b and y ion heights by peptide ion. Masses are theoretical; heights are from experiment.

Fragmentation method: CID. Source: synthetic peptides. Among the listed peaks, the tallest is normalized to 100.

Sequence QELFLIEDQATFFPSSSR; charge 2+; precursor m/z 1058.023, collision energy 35
349.183 1 y3
371.193 2 b3
436.215 2 y4
500.248 2 y9^2
518.261 2 b4
533.268 77 y5
564.278 1 y10^2
621.791 1 y11^2
631.345 4 b5
680.336 100 y6
686.312 1 y12^2
742.854 1 y13^2
744.429 7 b6
799.396 1 y14^2
827.405 25 y7
872.931 1 y15^2
873.472 4 b7
928.452 31 y8
929.473 6 y16^2
988.499 6 b8
999.489 16 y9
1116.557 4 b9
1127.548 12 y10
1187.594 11 b10
1242.575 19 y11
1288.642 10 b11
1371.618 44 y12
1435.710 26 b12
1484.702 19 y13
1582.779 36 b13
1597.786 9 y14
1679.832 1 b14
1744.854 5 y15
1766.864 1 b15
1853.896 1 b16
1857.938 2 y16
1940.928 1 b17

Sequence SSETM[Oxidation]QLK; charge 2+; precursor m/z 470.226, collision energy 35
147.113 48 y1
175.071 57 b2
260.197 24 y2
268.149 9 y4^2
304.114 14 b3
383.194 76 y6^2
388.255 30 y3
405.162 29 b4
426.710 58 y7^2
535.291 26 y4
552.197 12 b5
636.339 92 y5
680.256 12 b6
765.381 100 y6
793.340 70 b7
852.413 5 y7

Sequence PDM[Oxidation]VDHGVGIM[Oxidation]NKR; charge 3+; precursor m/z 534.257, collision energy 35
175.119 15 y1
209.132 2 y3^2
213.087 15 b2
303.214 7 y2
356.142 6 b6^2
360.122 19 b3
367.703 18 y6^2
384.653 37 b7^2
417.237 13 y7^2
417.257 13 y3
434.187 23 b8^2
445.747 32 y8^2
459.191 14 b4
462.698 25 b9^2
514.277 100 y9^2
519.240 45 b10^2
564.292 19 y4
571.790 23 y10^2
574.218 28 b5
592.757 6 b11^2
621.325 34 y11^2
649.779 10 b12^2
677.376 14 y5
694.842 68 y12^2
711.277 19 b6
713.826 24 b13^2
734.398 42 y6
752.356 79 y13^2
768.298 11 b7
833.466 5 y7
867.367 6 b8
890.488 8 y8
924.388 5 b9
1027.547 3 y9
1037.472 3 b10
1298.550 1 b12

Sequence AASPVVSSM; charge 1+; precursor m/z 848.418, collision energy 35
237.090 1 y2
324.122 1 y3
327.166 2 b4
423.191 6 y4
426.235 21 b5
522.259 1 y5
525.303 90 b6
612.335 45 b7
619.312 100 y6
699.367 40 b8
706.344 43 y7
777.381 1 y8

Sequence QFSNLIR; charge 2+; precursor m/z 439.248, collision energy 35
175.119 90 y1
258.169 3 y4^2
276.134 16 b2
288.203 100 y2
301.685 17 y5^2
363.166 2 b3
375.219 3 y6^2
401.287 31 y3
477.209 2 b4
515.330 17 y4
590.293 1 b5
602.362 42 y5
703.377 3 b6
749.430 4 y6

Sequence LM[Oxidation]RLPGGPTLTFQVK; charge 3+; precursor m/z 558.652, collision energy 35
246.181 3 y2
261.127 3 b2
261.158 3 y4^2
265.660 1 b4^2
311.682 2 y5^2
314.186 7 b5^2
342.697 5 b6^2
368.224 2 y6^2
371.207 17 b7^2
374.240 5 y3
417.228 4 b3
419.734 17 b8^2
467.274 50 y8^2
470.258 41 b9^2
495.785 7 y9^2
521.308 39 y4
524.295 1 y10^2
526.800 69 b10^2
530.312 37 b4
572.822 24 y11^2
577.324 23 b11^2
622.356 100 y5
627.365 1 b5
629.364 5 y12^2
650.858 4 b12^2
684.386 17 b6
707.414 28 y13^2
714.887 11 b13^2
735.440 44 y6
741.408 58 b7
764.421 15 b14^2
780.932 21 y14^2
836.488 20 y7
838.460 1 b8
933.540 9 y8
939.508 6 b9
990.562 2 y9
1047.583 4 y10
1052.592 1 b10
1144.636 1 y11
1153.640 1 b11
1257.720 1 y12
1300.708 1 b12
1428.767 1 b13

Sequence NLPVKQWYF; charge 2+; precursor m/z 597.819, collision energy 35
228.134 16 b2
325.187 4 b3
329.150 11 y2
340.708 1 b6^2
424.255 4 b4
435.729 1 y6^2
484.255 100 y7^2
515.229 43 y3
515.279 43 b8^2
540.797 2 y8^2
552.350 2 b5
643.287 1 y4
680.409 3 b6
771.382 2 y5
866.488 19 b7
870.451 1 y6
967.504 72 y7
1029.552 12 b8

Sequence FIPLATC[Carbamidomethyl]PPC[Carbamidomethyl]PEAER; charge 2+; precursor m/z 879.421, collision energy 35
261.160 1 b2
304.162 1 y2
358.213 1 b3
375.199 1 y3
471.297 1 b4
478.219 1 y8^2
504.241 1 y4
542.334 3 b5
558.234 1 y9^2
601.294 4 y5
608.758 1 y10^2
643.381 4 b6
644.276 1 y11^2
749.345 100 y13^2
761.325 1 y6
803.412 21 b7
805.887 1 y14^2
858.377 2 y7
900.465 1 b8
955.430 47 y8
997.518 1 b9
1115.461 9 y9
1157.548 3 b10
1216.509 9 y10
1254.601 1 b11
1287.546 4 y11
1383.644 1 b12
1400.630 1 y12
1454.681 1 b13
1497.682 3 y13
1583.723 1 b14
1610.766 1 y14

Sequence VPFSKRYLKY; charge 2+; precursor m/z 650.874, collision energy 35
182.081 1 y1
197.128 2 b2
280.166 1 b5^2
310.176 11 y2
344.197 1 b3
358.216 1 b6^2
423.260 2 y3
431.229 1 b4
479.279 2 y7^2
496.290 4 b8^2
552.814 12 y8^2
559.324 11 b5
560.337 100 b9^2
586.324 3 y4
601.340 47 y9^2
715.425 2 b6
742.425 4 y5
870.520 3 y6
878.488 1 b7
957.552 7 y7
991.572 9 b8
1104.620 6 y8
1119.667 1 b9
1201.673 1 y9

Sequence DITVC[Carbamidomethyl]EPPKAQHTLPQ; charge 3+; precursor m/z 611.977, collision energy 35
229.118 6 b2
244.129 10 y2
298.164 1 y5^2
330.166 3 b3
357.213 1 y3
362.193 1 y6^2
429.234 2 b4
458.261 1 y4
461.759 1 y8^2
510.285 1 y9^2
520.758 1 b9^2
556.276 1 b10^2
558.812 6 y10^2
589.265 1 b5
595.320 2 y5
620.306 1 b11^2
623.333 2 y11^2
688.835 1 b12^2
703.348 30 y12^2
718.308 1 b6
723.378 1 y6
739.359 1 b13^2
752.882 16 y13^2
794.416 4 y7
795.901 35 b14^2
803.406 100 y14^2
815.360 1 b7
844.427 3 b15^2
912.413 1 b8
922.510 1 y8
1040.508 1 b9
1111.545 1 b10
1116.616 1 y10

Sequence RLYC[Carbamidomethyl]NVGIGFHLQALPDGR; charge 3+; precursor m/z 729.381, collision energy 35
217.132 1 b3^2
232.140 19 y2
270.192 4 b2
279.156 1 y5^2
297.147 2 b4^2
347.167 7 y3
354.168 3 b5^2
403.703 4 b6^2
432.213 4 b7^2
433.256 4 b3
435.246 5 y8^2
444.220 22 y4
503.775 17 y9^2
517.266 7 b9^2
557.304 13 y5
577.309 11 y10^2
590.800 10 b10^2
593.286 6 b4
628.341 33 y6
659.330 55 b11^2
662.362 12 y12^2
690.873 60 y13^2
707.329 100 b5
715.872 59 b12^2
740.407 11 y14^2
756.400 23 y7
779.901 48 b13^2
797.428 9 y15^2
806.398 20 b6
815.420 64 b14^2
863.419 22 b7
869.484 36 y8
871.962 32 b15^2
877.444 7 y16^2
920.488 16 b16^2
958.975 12 y17^2
976.503 19 b8
978.001 54 b17^2
1006.512 25 b18^2
1006.543 25 y9
1015.517 7 y18^2
1033.525 10 b9
1153.611 5 y10
1180.593 21 b10
1210.633 5 y11
1317.652 4 b11
1380.738 1 y13
1430.736 1 b12
1629.832 1 b14
1839.969 1 b16